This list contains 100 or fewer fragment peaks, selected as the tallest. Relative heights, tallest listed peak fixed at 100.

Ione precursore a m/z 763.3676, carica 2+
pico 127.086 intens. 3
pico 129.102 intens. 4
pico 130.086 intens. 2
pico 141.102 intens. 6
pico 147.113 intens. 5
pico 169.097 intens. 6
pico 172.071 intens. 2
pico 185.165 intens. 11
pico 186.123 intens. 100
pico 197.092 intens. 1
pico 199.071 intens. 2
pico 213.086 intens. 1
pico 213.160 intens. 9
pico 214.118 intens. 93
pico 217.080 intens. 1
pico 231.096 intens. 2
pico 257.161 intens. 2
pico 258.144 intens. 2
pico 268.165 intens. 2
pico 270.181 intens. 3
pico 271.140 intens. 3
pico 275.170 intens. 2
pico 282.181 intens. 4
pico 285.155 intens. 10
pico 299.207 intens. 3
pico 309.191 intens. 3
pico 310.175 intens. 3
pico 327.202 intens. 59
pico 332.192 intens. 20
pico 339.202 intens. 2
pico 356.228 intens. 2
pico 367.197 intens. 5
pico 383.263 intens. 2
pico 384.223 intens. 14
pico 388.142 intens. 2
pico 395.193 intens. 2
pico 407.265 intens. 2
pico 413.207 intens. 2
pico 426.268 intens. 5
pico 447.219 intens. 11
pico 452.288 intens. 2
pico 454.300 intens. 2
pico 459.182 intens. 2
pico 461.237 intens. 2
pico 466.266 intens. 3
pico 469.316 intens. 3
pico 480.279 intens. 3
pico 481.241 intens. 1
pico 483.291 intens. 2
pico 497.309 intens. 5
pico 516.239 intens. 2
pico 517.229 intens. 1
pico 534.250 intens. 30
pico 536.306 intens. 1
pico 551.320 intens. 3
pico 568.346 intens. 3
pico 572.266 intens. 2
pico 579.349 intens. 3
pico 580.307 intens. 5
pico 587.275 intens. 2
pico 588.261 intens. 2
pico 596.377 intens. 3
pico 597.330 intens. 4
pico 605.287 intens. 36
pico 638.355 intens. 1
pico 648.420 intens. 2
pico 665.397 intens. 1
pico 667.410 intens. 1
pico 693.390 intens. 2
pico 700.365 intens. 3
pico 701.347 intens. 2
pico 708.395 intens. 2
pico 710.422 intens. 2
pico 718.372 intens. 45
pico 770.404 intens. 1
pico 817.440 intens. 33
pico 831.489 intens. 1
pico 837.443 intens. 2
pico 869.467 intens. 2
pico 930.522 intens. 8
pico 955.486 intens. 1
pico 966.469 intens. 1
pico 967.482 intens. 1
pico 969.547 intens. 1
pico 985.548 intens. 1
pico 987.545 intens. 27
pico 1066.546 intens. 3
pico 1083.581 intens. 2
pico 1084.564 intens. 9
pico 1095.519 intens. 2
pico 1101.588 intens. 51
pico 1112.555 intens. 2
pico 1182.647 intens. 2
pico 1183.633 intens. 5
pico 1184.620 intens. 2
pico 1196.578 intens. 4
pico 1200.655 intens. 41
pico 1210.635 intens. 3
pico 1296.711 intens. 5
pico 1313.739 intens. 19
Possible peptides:
1. ESLTEEEATEFLK (confidence 0.90)
Modified residues: none
Mass error: +0.7 ppm
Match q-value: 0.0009
Precursor neutral mass: 1524.721 Da
Annotated peaks: y1 at 147.113, y3 at 407.265, y4 at 536.306, y6 at 708.395, y7 at 837.443, y8 at 966.469, y9 at 1095.519, y10 at 1196.578, b2 at 217.080, y1-H2O at 129.102, y1-NH3 at 130.086, b2-H2O at 199.071, b4-H2O at 413.207

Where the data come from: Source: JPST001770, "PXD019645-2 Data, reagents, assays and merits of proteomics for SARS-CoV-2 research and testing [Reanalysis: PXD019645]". Proteolysis was carried out with trypsin. MS/MS acquired on Orbitrap Fusion Lumos.